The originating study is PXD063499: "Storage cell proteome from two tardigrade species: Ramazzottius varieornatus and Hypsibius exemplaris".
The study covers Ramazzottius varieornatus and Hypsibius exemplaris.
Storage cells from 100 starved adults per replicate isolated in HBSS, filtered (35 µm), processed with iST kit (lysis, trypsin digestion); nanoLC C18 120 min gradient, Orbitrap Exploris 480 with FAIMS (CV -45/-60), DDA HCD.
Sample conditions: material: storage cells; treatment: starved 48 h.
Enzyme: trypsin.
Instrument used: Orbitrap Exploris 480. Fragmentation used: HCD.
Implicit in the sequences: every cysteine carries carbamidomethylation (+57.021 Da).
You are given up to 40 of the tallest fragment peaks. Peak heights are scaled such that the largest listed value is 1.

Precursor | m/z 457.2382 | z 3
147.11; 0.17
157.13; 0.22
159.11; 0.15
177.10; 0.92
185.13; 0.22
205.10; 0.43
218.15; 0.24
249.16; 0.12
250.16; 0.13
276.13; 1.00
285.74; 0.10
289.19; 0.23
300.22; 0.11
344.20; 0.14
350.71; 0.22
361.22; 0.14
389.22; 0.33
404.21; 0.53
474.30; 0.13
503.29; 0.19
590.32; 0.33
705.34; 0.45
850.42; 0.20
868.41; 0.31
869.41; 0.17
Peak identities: y1+ at 147.11, int. AL-CO at 157.13, a2+ at 177.10, int. AL at 185.13, b2+ at 205.10, y2+ at 218.15, b3+ at 276.13, y3+ at 289.19, a4+ at 361.22, b4+ at 389.22, y4+ at 404.21, y5+ at 503.29, y6+ at 590.32, y7+ at 705.34, y8+ at 868.41
ID: GFALIYDSVDAAK [very strong, 99%]
Calculated monoisotopic mass: 1368.6925 Da
Mass error: +0.2 ppm
Share of listed intensity explained: 80%
Protein: 40S ribosomal protein S24 (RvY_08150-1, A0A1D1V9L2)
Taxon: Ramazzottius varieornatus
Observed mass: 1368.693 Da
Stretches of unproven order: G1-F2